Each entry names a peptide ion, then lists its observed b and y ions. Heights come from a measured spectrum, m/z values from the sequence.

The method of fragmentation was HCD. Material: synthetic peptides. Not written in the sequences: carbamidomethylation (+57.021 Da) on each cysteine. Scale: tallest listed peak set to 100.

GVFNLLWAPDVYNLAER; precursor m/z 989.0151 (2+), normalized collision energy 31
157.097|1 [b2]
175.119|11 [y1]
304.162|5 [y2]
304.166|5 [b3]
375.199|16 [y3]
418.208|5 [b4]
488.283|5 [y4]
531.293|16 [b5]
538.772|1 [y9(2+)]
602.326|5 [y5]
644.377|7 [b6]
765.389|6 [y6]
830.456|5 [b7]
864.457|27 [y7]
901.493|10 [b8]
979.484|4 [y8]
1076.537|100 [y9]
1147.574|68 [y10]
1333.654|69 [y11]
1446.738|21 [y12]
1559.822|2 [y13]

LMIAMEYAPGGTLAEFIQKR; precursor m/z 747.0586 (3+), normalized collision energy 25
175.119|4 [y1]
245.132|80 [b2]
303.214|1 [y2]
358.216|33 [b3]
429.253|24 [b4]
431.272|3 [y3]
553.322|2 [y9(2+)]
560.294|8 [b5]
581.833|1 [y10(2+)]
610.343|1 [y11(2+)]
658.870|97 [y12(2+)]
689.336|8 [b6]
691.425|2 [y5]
694.388|59 [y13(2+)]
775.920|78 [y14(2+)]
820.468|4 [y6]
840.441|81 [y15(2+)]
852.399|3 [b7]
891.505|6 [y7]
905.961|85 [y16(2+)]
923.437|4 [b8]
941.480|100 [y17(2+)]
998.022|55 [y18(2+)]
1063.542|4 [y19(2+)]
1316.732|15 [y12]
1387.769|2 [y13]

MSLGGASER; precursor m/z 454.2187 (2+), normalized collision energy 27
175.119|5 [y1]
219.080|26 [b2]
288.640|1 [y6(2+)]
304.162|1 [y2]
332.164|2 [b3]
345.182|13 [y7(2+)]
388.698|1 [y8(2+)]
389.185|1 [b4]
391.194|5 [y3]
446.207|1 [b5]
462.231|5 [y4]
519.252|21 [y5]
576.274|100 [y6]
689.358|57 [y7]
776.390|51 [y8]

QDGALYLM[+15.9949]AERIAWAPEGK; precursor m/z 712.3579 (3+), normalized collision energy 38
147.113|25 [y1]
204.134|94 [y2]
244.093|24 [b2]
301.114|13 [b3]
333.177|12 [y3]
372.151|5 [b4]
430.230|100 [y4]
501.267|30 [y5]
614.328|3 [y11(2+)]
687.346|5 [y6]
687.845|3 [y12(2+)]
744.387|10 [y13(2+)]
758.383|3 [y7]
882.461|4 [y15(2+)]
1227.648|9 [y11]

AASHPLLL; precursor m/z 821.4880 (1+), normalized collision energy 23
245.186|2 [y2]
367.172|81 [b4]
455.323|39 [y4]
464.225|7 [b5]
577.309|29 [b6]
592.382|8 [y5]
679.414|12 [y6]
690.393|100 [b7]

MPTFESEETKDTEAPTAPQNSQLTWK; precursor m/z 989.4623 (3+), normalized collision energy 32
147.113|7 [y1]
229.101|9 [b2]
330.148|19 [b3]
333.192|15 [y2]
434.240|15 [y3]
477.217|5 [b4]
547.324|9 [y4]
551.288|35 [y9(2+)]
586.807|8 [y10(2+)]
606.259|11 [b5]
648.277|4 [b11(2+)]
675.382|3 [y5]
685.857|22 [y12(2+)]
693.291|4 [b6]
698.800|4 [b12(2+)]
721.375|4 [y13(2+)]
762.414|9 [y6]
763.322|3 [b13(2+)]
798.840|6 [b14(2+)]
822.334|5 [b7]
876.457|14 [y7]
897.891|2 [b16(2+)]
933.409|3 [b17(2+)]
951.376|9 [b8]
1004.516|7 [y8]
1052.424|5 [b9]
1101.569|100 [y9]
1137.548|1 [y20(2+)]
1146.502|2 [b21(2+)]
1172.606|17 [y10]
1180.519|2 [b10]
1181.064|2 [y21(2+)]
1245.585|2 [y22(2+)]
1273.654|11 [y11]
1295.546|4 [b11]
1319.119|1 [y23(2+)]
1369.643|4 [y24(2+)]
1370.706|41 [y12]
1418.170|1 [y25(2+)]
1441.743|8 [y13]
1525.636|3 [b13]
1570.786|2 [y14]
1596.673|8 [b14]
1865.811|2 [b17]

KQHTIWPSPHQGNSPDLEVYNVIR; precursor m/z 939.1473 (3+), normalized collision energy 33
175.119|97 [y1]
257.161|32 [b2]
288.203|28 [y2]
394.220|35 [b3]
538.288|30 [b9(2+)]
606.817|14 [b10(2+)]
608.352|31 [b5]
609.330|28 [y10(2+)]
664.378|43 [y5]
763.446|48 [y6]
794.431|48 [b6]
870.937|21 [y15(2+)]
892.489|41 [y7]
919.463|29 [y16(2+)]
978.516|16 [b8]
1005.573|79 [y8]
1104.545|25 [y19(2+)]
1212.627|22 [b10]
1217.652|100 [y10]
1304.684|40 [y11]
1475.749|50 [y13]
1603.807|21 [y14]

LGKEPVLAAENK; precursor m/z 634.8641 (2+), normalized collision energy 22
147.113|3 [y1]
171.113|1 [b2]
261.156|11 [y2]
299.208|26 [b3]
390.198|3 [y3]
421.243|1 [y8(2+)]
428.250|75 [b4]
461.235|9 [y4]
525.303|1 [b5]
532.273|10 [y5]
549.811|31 [y10(2+)]
561.811|1 [b11(2+)]
578.322|23 [y11(2+)]
624.372|7 [b6]
645.357|8 [y6]
737.456|8 [b7]
744.425|3 [y7]
808.493|8 [b8]
841.478|100 [y8]
879.530|4 [b9]
970.520|34 [y9]
1008.572|10 [b10]
1122.615|3 [b11]

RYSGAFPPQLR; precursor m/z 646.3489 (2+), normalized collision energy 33
175.119|100 [y1]
288.203|16 [y2]
390.195|11 [b7(2+)]
535.262|11 [b5]
610.367|20 [y5]
682.331|50 [b6]
779.383|7 [b7]
972.526|11 [y9]
1004.495|17 [b9]
1117.579|8 [b10]
1135.589|13 [y10]

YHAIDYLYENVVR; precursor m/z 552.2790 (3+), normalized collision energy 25
175.119|10 [y1]
244.153|1 [y4(2+)]
274.187|14 [y2]
300.642|1 [b5(2+)]
301.130|4 [b2]
308.674|1 [y5(2+)]
372.167|3 [b3]
373.256|9 [y3]
382.174|4 [b6(2+)]
390.206|30 [y6(2+)]
438.716|7 [b7(2+)]
446.748|3 [y7(2+)]
485.251|3 [b4]
487.299|54 [y4]
520.248|3 [b8(2+)]
584.769|2 [b9(2+)]
600.278|14 [b5]
616.341|81 [y5]
641.791|2 [b10(2+)]
691.325|2 [b11(2+)]
763.341|100 [b6]
779.405|98 [y6]
876.425|71 [b7]
892.489|4 [y7]
1039.488|9 [b8]
1168.531|2 [b9]
1282.574|1 [b10]

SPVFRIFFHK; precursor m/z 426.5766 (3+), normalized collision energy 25
147.113|13 [y1]
185.092|20 [b2]
284.160|1 [b3]
284.172|3 [y2]
289.658|1 [y4(2+)]
294.169|4 [b5(2+)]
350.711|1 [b6(2+)]
424.245|3 [b7(2+)]
424.250|3 [y6(2+)]
431.240|3 [y3]
497.785|40 [y7(2+)]
547.319|100 [y8(2+)]
566.309|3 [b9(2+)]
578.309|2 [y4]
587.330|10 [b5]
595.845|46 [y9(2+)]
691.393|1 [y5]
700.414|1 [b6]
847.482|1 [b7]
847.494|1 [y6]
994.551|4 [b8]
994.562|4 [y7]

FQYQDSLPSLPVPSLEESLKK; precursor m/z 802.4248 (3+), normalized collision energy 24
147.113|3 [y1]
275.208|2 [y2]
276.134|93 [b2]
439.198|18 [b3]
475.324|2 [y4]
515.793|100 [y9(2+)]
565.327|1 [y10(2+)]
567.256|8 [b4]
604.366|3 [y5]
613.853|57 [y11(2+)]
670.395|9 [y12(2+)]
682.283|8 [b5]
713.911|1 [y13(2+)]
733.409|5 [y6]
762.438|84 [y14(2+)]
769.315|5 [b6]
818.980|10 [y15(2+)]
846.493|2 [y7]
862.496|13 [y16(2+)]
882.399|38 [b7]
920.009|19 [y17(2+)]
933.525|6 [y8]
979.452|2 [b8]
984.038|18 [y18(2+)]
1030.578|95 [y9]
1065.570|63 [y19(2+)]
1129.646|7 [y10]
1130.081|1 [b20(2+)]
1179.568|17 [b10]
1226.699|68 [y11]
1339.783|2 [y12]
1375.689|3 [b12]
1426.815|2 [y13]
1523.868|13 [y14]

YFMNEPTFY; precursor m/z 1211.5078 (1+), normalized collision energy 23
311.139|2 [b2]
329.150|5 [y2]
430.197|1 [y3]
442.180|2 [b3]
527.250|100 [y4]
556.222|3 [b4]
656.293|10 [y5]
685.265|35 [b5]
770.336|6 [y6]
782.318|3 [b6]
883.365|8 [b7]
901.376|8 [y7]
1030.434|27 [b8]
1048.444|1 [y8]

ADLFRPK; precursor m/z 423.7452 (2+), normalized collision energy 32
147.113|20 [y1]
187.071|26 [b2]
244.166|10 [y2]
330.713|24 [y5(2+)]
388.227|9 [y6(2+)]
400.267|22 [y3]
547.335|100 [y4]
603.325|15 [b5]
660.419|65 [y5]
775.446|42 [y6]